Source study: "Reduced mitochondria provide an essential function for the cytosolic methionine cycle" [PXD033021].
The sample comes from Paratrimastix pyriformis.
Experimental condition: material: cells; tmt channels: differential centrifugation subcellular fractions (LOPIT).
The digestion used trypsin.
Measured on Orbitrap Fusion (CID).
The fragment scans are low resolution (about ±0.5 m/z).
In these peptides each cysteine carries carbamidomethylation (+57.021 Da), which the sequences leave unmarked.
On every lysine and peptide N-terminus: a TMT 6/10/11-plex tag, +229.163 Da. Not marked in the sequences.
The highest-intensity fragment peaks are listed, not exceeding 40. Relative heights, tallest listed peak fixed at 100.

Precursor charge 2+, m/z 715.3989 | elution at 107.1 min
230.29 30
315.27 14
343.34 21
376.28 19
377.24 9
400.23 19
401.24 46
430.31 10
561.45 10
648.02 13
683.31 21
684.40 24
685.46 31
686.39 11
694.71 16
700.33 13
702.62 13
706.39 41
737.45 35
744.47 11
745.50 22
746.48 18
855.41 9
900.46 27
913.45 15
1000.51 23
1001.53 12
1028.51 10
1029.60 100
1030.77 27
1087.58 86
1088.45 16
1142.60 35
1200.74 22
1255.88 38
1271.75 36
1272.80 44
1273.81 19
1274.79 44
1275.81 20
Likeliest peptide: ISSGYYELLR
Confidence in the match: 99%
Other possibilities: none
Modified residues: only the fixed ones; Molecular formula: C63[13C]4H105N14[15N]O19; Calculated mass: 1428.7816 Da; Matched intensity: 53%; Cleavages seen: 8 of 9; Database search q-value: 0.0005; Source protein: Cilia- and flagella-associated protein 43 (PAPYR_3957, A0ABQ8UL20); Residues whose order the peaks leave open: G4-Y5
What each peak is: y3 at 401.24, y7 at 913.45, y8 at 1000.51, y9 at 1087.58, b1 at 343.34, b2 at 430.31, b5 at 737.45, b6 at 900.46, b7 at 1029.60, b8 at 1142.60, b9 at 1255.88, a1 at 315.27, precursor-H2O++ at 706.39, y8 isotope at 1001.53, b7 isotope at 1030.77, y9 isotope at 1088.45